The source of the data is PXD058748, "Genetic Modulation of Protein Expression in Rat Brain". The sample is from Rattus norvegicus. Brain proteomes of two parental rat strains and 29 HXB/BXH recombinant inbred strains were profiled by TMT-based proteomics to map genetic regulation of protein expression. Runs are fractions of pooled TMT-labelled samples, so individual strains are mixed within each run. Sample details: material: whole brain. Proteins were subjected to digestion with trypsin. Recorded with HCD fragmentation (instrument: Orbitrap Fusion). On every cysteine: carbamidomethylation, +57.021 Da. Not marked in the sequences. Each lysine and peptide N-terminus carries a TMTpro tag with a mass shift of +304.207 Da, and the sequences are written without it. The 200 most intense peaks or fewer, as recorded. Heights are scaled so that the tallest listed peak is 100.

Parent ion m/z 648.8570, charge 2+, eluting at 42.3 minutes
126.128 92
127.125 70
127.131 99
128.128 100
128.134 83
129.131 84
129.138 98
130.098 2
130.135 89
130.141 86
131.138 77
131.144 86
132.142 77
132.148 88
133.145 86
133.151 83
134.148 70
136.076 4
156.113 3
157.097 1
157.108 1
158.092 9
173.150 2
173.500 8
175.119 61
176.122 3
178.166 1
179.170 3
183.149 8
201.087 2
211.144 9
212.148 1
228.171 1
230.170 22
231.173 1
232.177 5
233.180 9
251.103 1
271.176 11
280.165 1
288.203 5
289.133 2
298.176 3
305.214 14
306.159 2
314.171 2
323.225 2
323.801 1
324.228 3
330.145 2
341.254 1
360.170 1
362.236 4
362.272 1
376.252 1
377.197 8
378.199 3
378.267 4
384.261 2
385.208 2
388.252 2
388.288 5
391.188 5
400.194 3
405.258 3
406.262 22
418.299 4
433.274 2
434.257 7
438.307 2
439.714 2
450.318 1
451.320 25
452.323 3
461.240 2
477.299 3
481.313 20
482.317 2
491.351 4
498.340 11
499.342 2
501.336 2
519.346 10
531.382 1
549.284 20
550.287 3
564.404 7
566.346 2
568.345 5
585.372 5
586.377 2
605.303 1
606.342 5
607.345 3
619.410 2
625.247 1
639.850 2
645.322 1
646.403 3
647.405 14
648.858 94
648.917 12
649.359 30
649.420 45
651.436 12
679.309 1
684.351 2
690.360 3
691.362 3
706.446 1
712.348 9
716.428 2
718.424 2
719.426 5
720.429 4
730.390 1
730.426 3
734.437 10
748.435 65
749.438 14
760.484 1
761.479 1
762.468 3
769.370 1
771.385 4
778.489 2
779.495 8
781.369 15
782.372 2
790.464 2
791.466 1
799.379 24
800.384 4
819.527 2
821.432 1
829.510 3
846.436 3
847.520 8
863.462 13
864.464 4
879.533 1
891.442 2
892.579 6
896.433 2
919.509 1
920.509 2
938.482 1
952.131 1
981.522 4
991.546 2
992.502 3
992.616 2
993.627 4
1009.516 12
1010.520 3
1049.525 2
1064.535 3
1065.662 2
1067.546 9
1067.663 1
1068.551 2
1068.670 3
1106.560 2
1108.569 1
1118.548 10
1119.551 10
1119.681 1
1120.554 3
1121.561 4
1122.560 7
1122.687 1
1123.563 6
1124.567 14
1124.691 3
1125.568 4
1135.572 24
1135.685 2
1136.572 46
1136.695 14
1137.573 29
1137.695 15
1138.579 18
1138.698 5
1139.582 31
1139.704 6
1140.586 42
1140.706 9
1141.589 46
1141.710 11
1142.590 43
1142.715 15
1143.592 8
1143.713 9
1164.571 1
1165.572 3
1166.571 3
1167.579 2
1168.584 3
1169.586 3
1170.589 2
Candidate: EDYSPLIR, almost certain, 99%
Mods: only the fixed ones; Formula: C52[13C]7H94N12[15N]2O18; Calculated monoisotopic mass: 1295.7046 Da; Matched intensity: 68%; Bond coverage: 7 of 7; Protein match: Ubiquitin-protein ligase E3A (Ube3a, A0ABK0L068); Location: 137-144; Neutral mass: 1295.699 Da; Stretches of unproven order: none
Ion assignments:
ion	m/z
reporter ion	128.13
reporter ion	127.13
reporter ion	129.14
prec++	648.86
reporter ion	126.13
reporter ion	130.14
reporter ion	132.15
reporter ion	131.14
reporter ion	130.14
reporter ion	133.15
reporter ion	129.13
reporter ion	128.13
reporter ion	133.15
reporter ion	132.14
reporter ion	131.14
reporter ion	127.13
reporter ion	134.15
y6+	748.44
y1+	175.12
prec++ M+1	649.36
b4+	799.38
a1+	406.26
y4-NH3+	481.31
b2+	549.28
b4-H2O+	781.37
whole tag	305.21
y6+ M+1	749.44
y7+	863.46
b6+	1009.52
y4+	498.34
y2-NH3+	271.18
y1-NH3+	158.09
b3+	712.35
b1+	434.26
y5+	585.37
y2+	288.20
y5-NH3+	568.35
a6+	981.52
a4+	771.39
imm. Y	136.08
b4+ M+1	800.38
y7+ M+1	864.46
int PLI	324.23
y1+ M+1	176.12
int SPL	298.18
y6-H2O+	730.43
b2+ M+1	550.29
b6+ M+1	1010.52
y7-NH3+	846.44
a3+	684.35
prec-H2O++	639.85
b4-H2O+ M+1	782.37
y4-NH3+ M+1	482.32
b5+	896.43
y3-NH3+	384.26
y4+ M+1	499.34
y5+ M+1	586.38
int YSPL	461.24
y1-H2O+	157.11
int SPL-H2O	280.17